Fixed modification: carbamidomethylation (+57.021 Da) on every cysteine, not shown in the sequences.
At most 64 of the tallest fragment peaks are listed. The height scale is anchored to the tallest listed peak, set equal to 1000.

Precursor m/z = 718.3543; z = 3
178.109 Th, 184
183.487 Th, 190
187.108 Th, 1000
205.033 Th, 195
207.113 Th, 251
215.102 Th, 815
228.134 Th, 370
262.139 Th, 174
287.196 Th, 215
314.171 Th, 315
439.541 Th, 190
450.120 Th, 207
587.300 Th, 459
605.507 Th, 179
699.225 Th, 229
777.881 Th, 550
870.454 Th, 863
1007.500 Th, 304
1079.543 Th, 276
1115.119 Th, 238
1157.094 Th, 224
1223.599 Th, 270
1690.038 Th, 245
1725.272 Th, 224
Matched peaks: a2 187.108; b2 215.102; int(VQ) 228.134; y2 262.139; b3 314.171; y5 587.300; y8 870.454
Peptide candidates:
1) DVVQSAPAYGSAHPVSPEVDK	probable, 90%
Chemical formula: C94H145N25O33 | Calculated mass: 2152.0437 Da | Precursor mass error: -1.2 ppm | Share of listed intensity explained: 49% | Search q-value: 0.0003 | Protein's organism: Sparus aurata | Observed mass: 2152.041 Da | Order not fixed by the main ion series: D1-V2, Q4-H13, P14-S16, P17-V19, D20-K21

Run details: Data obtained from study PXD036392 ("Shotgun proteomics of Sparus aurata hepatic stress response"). The biological source of the sample is Sparus aurata. Enzyme: trypsin. Spectra from Q Exactive.